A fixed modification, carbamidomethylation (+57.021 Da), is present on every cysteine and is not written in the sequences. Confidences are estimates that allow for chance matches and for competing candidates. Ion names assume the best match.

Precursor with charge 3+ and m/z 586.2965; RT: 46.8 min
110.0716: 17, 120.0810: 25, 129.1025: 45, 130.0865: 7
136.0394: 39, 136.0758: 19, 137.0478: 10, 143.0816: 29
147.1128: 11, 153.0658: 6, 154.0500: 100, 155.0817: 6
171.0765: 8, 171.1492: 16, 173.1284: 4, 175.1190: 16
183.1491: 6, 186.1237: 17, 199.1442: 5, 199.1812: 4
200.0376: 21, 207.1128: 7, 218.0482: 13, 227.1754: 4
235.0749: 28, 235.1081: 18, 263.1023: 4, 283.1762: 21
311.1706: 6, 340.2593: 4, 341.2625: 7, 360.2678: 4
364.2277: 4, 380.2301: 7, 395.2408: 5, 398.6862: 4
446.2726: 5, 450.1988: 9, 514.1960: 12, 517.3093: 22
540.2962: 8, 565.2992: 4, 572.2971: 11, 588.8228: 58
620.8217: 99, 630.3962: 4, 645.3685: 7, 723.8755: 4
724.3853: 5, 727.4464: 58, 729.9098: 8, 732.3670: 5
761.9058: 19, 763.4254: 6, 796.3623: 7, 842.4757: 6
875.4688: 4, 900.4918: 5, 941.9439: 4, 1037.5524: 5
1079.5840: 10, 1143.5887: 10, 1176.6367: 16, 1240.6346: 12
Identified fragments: y1 at 175.1190; y4 at 446.2726; y5 at 517.3093; y6 at 630.3962; y7 at 727.4464; y7++ at 364.2277; y8 at 842.4757; y11 at 1143.5887; y11++ at 572.2971; y12 at 1240.6346; y12++ at 620.8217; y15++ at 761.9058; b2 at 235.0749; y11-CH4SO at 1079.5840; y11-CH4SO++ at 540.2962; y12-CH4SO at 1176.6367; y12-CH4SO++ at 588.8228; y15-CH4SO++ at 729.9098; b2-CH4SO at 171.0765; int PGK at 283.1762; int PGKP at 380.2301; int PPGM(ox)D at 514.1960
Best match: SM(ox)PGKPPGM(ox)DPIASALR [99%]
Elemental formula: C74H125N21O24S2
Theoretical neutral mass: 1755.8648 Da
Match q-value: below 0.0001
Neutral mass: 1755.868 Da

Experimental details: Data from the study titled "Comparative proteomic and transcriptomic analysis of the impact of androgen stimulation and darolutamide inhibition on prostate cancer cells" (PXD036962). Organism of origin: Homo sapiens. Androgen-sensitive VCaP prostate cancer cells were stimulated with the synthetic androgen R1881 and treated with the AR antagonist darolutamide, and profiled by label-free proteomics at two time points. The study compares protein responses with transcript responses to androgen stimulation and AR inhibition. The sample: strain: VCaP; material: prostate cancer cell line. Protease for the digest: trypsin. Acquired on Q Exactive Plus with HCD.